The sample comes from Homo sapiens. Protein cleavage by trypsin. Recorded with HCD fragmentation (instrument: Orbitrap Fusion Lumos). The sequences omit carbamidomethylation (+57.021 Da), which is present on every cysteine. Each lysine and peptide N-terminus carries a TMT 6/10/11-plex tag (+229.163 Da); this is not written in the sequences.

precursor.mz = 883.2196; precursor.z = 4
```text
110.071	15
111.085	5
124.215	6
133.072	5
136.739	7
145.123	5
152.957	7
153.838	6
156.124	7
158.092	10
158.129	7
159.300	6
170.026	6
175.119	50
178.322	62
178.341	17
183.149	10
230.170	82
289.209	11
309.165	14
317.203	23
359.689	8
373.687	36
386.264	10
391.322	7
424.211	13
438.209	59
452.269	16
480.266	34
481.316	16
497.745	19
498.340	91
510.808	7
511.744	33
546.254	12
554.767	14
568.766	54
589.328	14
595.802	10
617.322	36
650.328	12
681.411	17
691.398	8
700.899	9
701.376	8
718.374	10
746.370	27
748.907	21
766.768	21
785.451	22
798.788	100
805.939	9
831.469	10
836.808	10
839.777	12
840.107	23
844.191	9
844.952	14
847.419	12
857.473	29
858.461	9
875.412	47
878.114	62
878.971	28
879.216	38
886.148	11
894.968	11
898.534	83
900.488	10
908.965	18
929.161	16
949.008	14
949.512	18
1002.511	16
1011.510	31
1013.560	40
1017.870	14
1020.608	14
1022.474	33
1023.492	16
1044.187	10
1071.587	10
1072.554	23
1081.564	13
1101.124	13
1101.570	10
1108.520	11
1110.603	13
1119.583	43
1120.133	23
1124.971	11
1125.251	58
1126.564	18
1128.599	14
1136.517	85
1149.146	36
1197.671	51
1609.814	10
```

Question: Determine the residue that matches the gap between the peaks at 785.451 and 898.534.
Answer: Gap of 113.083 observed, consistent with residue mass 113.084 for leucine or isoleucine (L/I).

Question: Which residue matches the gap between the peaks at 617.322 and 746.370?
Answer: The separation is 129.048, consistent with glutamate (E) at residue mass 129.043.

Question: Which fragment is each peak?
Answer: 175.119: y1 +R, 498.340: y4 +PLI, 785.451: y7 +TGE, 898.534: y8 +I, 1013.560: y9 +D, 1128.599: y10 +D, 857.473: y13²⁺ +PMK, 1149.146: y16²⁺ +PKE, 1197.671: y17²⁺ +P, 798.788: y17³⁺, 836.808: y18³⁺ +N, 317.203: b1 +S, 480.266: b2 +Y, 617.322: b3 +H, 309.165: b3²⁺, 746.370: b4 +E, 373.687: b4²⁺, 875.412: b5 +E, 438.209: b5²⁺, 1022.474: b6 +F, 511.744: b6²⁺, 1136.517: b7 +N, 568.766: b7²⁺, 908.965: b11²⁺, 839.777: b15³⁺, 878.114: b16³⁺ +D, 1011.510: b20³⁺, 1081.564: b22³⁺ +PL, 158.092: y1-NH3, 481.316: y4-NH3, 289.209: a1, 452.269: a2, 589.328: a3, 718.374: a4, 847.419: a5, 1108.520: a7, 878.971: prec-NH3⁴⁺, 681.411: int PPKE, 110.071: imm. H, 230.170: intact tag, 840.107: b15³⁺ iso1, 879.216: prec-NH3⁴⁺ iso1

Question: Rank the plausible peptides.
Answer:
1) SYHEEFNPPKEPMKDDITGEPLIR [0.99]

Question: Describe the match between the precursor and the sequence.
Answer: Calculated m/z 883.2206 implies an error of -1.1 ppm.

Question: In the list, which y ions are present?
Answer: y1, y4, y7, y8, y9, y10, y13, y16, y17 and y18.

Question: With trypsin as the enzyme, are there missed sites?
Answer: 2 in total, after K10 and K14.